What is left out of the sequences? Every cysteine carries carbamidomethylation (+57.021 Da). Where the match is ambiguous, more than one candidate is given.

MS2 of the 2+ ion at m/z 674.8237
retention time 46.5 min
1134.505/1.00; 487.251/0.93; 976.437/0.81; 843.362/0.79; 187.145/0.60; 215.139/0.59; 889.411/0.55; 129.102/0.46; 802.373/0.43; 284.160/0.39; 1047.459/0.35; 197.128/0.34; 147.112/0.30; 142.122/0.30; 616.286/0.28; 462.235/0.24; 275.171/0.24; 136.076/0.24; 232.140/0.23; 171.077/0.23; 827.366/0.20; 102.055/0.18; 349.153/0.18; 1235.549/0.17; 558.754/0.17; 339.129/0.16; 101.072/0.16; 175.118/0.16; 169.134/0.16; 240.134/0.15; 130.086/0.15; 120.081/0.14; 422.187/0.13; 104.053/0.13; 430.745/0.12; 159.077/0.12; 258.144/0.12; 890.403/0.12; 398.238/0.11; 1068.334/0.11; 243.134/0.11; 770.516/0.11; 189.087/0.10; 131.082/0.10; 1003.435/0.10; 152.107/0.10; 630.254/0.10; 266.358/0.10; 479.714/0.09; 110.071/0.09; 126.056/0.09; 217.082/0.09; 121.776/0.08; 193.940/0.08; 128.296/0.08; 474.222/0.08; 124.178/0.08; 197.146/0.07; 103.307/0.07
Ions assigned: 147.112 y_1, 275.171 y_3, 487.251 y_5, 616.286 y_6, 802.373 y_7, 889.411 y_8, 976.437 y_9, 1134.505 y_11, 1235.549 y_12, 215.139 b_2, 129.102 y_1-H2O, 130.086 y_1-NH3, 258.144 y_3-NH3, 479.714 y_9-H2O 2+, 558.754 y_11-H2O 2+, 197.128 b_2-H2O, 284.160 b_3-H2O, 187.145 a_2, 131.082 int(SA-CO), 159.077 int(SA), 171.077 int(TS-H2O), 189.087 int(TS), 102.055 Imm-E
Potential peptides: {"LTSASSWEPDGAK": "near certain"}
Modified residues: none; Theoretical neutral mass: 1347.6307 Da; Error: +1.6 ppm; Order not fixed by the main ion series: S3-A4, P9-D10, G11-A12

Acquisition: The biological material was derived from Marchantia polymorpha. Recorded for this sample: run type: fraction series; material: thallus with rhizoids; pooled conditions: Tak-1, Tak-2, Mpfer-1, Mpmri-1; extract: strong cation exchange fractionation; fraction: SCX fraction 5. Proteins were digested with trypsin. Spectra from Q Exactive Plus, fragmentation method HCD.